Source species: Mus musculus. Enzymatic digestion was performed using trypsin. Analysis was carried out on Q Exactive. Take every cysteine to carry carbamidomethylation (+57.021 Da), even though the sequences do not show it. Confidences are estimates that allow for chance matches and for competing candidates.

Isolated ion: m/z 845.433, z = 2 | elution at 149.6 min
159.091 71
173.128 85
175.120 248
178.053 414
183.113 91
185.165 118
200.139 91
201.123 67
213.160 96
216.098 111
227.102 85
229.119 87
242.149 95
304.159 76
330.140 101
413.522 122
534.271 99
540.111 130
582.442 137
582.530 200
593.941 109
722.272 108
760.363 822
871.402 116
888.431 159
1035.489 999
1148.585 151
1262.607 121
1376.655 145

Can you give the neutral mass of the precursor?
Result 1688.851 Da; calc: (m/z − 1.00728) × 2.

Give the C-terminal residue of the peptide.
R, that is, arginine.

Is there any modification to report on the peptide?
The answer is no.

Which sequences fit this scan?
LVTNNIFQPEVMER
Probability: 0.99
Also possible: n/a

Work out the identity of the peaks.
- 173.13: VT-28 internal
- 175.12: y1
- 183.11: VT-18 internal
- 185.17: a2
- 201.12: VT internal
- 213.16: b2
- 216.10: TN internal
- 227.10: PE internal
- 229.12: EV internal
- 304.16: y2
- 330.14: TNN internal
- 534.27: y4
- 760.36: y6
- 871.40: y7-17
- 888.43: y7
- 1035.49: y8
- 1148.59: y9
- 1262.61: y10
- 1376.66: y11

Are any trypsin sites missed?
No, none.

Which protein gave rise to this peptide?
Erbin (Erbin, Q80TH2), residues 767 to 780.

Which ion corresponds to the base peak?
What appears at m/z 1035.489 is y8, namely the last 8 residues (FQPEVMER), charge 1+.